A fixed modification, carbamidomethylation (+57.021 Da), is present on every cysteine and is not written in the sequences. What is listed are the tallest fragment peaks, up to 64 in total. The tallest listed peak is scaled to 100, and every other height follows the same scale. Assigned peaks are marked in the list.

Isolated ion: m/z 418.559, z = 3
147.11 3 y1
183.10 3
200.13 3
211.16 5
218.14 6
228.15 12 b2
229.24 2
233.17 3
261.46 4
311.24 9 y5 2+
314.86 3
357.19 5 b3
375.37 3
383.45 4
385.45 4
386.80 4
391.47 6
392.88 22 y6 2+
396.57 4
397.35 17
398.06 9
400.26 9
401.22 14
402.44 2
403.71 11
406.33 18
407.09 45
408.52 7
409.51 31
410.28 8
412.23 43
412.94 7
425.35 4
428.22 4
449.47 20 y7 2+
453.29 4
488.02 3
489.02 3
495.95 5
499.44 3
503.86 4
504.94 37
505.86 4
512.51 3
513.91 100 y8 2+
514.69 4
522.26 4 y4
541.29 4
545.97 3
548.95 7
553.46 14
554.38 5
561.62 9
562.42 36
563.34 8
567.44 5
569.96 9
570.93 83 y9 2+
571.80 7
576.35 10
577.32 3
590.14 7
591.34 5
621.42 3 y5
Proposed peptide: LNELYVHHTK
Certainty: 0.99
Modifications: none
Molecular formula: C57H88N16O16
Monoisotopic mass: 1252.6564 Da
Explained intensity: 35%
Observed mass: 1252.655 Da
Order taken from the database: H7-T9

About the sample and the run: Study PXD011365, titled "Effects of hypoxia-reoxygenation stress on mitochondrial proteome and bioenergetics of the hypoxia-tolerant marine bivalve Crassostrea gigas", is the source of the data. Derived from Magallana gigas. The sample: material: gill mitochondria; extract: phosphoprotein-enriched mitochondrial proteins. Protein digestion was performed with trypsin. Expect fragment mass errors of up to 0.5 m/z.